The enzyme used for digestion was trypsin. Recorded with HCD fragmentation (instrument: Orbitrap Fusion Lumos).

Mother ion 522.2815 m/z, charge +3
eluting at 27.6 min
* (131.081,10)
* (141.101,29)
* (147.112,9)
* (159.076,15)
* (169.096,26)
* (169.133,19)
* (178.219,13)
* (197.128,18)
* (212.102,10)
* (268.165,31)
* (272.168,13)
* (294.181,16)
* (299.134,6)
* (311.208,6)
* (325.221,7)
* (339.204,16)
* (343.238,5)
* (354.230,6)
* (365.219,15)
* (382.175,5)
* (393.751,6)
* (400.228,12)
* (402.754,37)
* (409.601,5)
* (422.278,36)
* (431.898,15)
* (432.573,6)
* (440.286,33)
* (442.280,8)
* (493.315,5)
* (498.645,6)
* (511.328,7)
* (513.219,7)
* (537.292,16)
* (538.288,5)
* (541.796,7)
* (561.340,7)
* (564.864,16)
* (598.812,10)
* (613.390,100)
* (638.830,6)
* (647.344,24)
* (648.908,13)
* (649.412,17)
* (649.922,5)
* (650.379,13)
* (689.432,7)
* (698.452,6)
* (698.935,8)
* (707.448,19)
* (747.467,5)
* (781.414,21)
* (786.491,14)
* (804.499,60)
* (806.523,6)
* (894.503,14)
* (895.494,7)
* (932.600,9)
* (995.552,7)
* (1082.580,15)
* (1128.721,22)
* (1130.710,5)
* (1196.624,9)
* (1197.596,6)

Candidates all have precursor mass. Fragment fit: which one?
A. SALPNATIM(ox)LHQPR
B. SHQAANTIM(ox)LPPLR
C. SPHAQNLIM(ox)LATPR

The answer is A, SALPNATIM(ox)LHQPR. The b and y ion matches total 10 for A, 0 for B and 2 for C.

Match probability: 99%
Annotated peaks: [(131.081, "a2"), (159.076, "b2"), (272.168, "y2"), (400.228, "y3"), (431.898, "y11+++"), (537.292, "y4"), (541.796, "y9++"), (598.812, "y10++"), (638.830, "b12-NH3++"), (647.344, "b12++"), (650.379, "y5"), (1082.580, "y9"), (1196.624, "y10")]